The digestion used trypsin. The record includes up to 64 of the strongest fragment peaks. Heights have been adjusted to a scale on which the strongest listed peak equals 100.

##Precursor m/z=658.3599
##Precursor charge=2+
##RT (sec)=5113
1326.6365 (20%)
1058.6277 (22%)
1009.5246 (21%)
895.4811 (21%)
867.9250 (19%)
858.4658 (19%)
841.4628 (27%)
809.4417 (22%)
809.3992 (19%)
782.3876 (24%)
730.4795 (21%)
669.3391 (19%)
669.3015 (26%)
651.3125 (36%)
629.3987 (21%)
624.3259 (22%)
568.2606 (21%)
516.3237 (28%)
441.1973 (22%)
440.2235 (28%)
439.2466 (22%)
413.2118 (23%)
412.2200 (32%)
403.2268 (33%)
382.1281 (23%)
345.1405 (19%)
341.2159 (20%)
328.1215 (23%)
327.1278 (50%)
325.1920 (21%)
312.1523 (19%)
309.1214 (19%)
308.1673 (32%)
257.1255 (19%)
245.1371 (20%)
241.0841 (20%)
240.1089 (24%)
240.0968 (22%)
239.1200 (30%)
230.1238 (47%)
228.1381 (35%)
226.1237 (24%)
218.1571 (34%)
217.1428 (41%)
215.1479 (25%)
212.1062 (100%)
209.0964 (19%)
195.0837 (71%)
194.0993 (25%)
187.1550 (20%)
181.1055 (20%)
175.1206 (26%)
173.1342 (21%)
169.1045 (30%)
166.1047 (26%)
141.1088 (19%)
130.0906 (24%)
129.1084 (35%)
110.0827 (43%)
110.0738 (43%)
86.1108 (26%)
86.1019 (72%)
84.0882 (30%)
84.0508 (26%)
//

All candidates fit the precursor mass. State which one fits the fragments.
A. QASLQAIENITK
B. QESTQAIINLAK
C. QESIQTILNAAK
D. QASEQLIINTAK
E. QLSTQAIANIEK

C, namely QESIQTILNAAK.

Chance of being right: 99%
Fragment ions: {"y1-NH3": 130.0906, "y2": 218.1571, "b2-H2O": 240.0968, "b2-NH3": 241.0841, "int(NAA)": 257.1255, "b3-H2O": 327.1278, "b3-NH3": 328.1215, "int(ILN)": 341.2159, "b3": 345.1405, "y4": 403.2268, "b4-H2O": 440.2235, "b4-NH3": 441.1973, "y5": 516.3237, "b5-H2O": 568.2606, "y6": 629.3987, "b6-H2O": 669.3015, "b7-H2O": 782.3876, "y8-NH3": 841.4628, "b8-H2O": 895.4811, "b9-H2O": 1009.5246, "y10": 1058.6277}